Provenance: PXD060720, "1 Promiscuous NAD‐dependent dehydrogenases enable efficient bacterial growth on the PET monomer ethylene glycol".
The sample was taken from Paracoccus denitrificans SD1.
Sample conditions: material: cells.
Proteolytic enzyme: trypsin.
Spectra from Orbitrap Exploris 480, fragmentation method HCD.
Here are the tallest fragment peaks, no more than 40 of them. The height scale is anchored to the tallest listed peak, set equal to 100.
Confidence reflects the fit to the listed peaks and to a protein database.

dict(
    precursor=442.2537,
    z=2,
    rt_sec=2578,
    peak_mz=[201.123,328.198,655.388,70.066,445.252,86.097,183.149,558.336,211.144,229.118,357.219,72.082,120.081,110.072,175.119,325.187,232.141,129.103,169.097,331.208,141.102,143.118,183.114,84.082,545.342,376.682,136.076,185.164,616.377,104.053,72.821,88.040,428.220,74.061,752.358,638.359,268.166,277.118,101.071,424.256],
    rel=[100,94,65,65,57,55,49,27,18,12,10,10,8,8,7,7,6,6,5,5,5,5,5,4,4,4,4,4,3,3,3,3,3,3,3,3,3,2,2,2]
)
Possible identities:
1. DLPINVGR	almost certain, 99%
Modified residues: none
Monoisotopic mass: 882.4923 Da
Precursor error: +0.6 ppm
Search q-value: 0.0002
Protein: Extracellular solute-binding protein, family 5 (Pden_1807, A1B310)
Observed mass: 882.493 Da
Stretches of unproven order: D1-L2
Assignments:
- y1, 175.119
- y2, 232.141
- y3, 331.208
- y4, 445.252
- y5, 558.336
- y6, 655.388
- y6^2+, 328.198
- b2, 229.118
- y6-17, 638.359
- a1, 88.040
- a2, 201.123
- int(LP-28), 183.149
- int(LP), 211.144
- int(PIN), 325.187
- int(PINV), 424.256
- P immonium, 70.066
- V immonium, 72.082
- L/I immonium, 86.097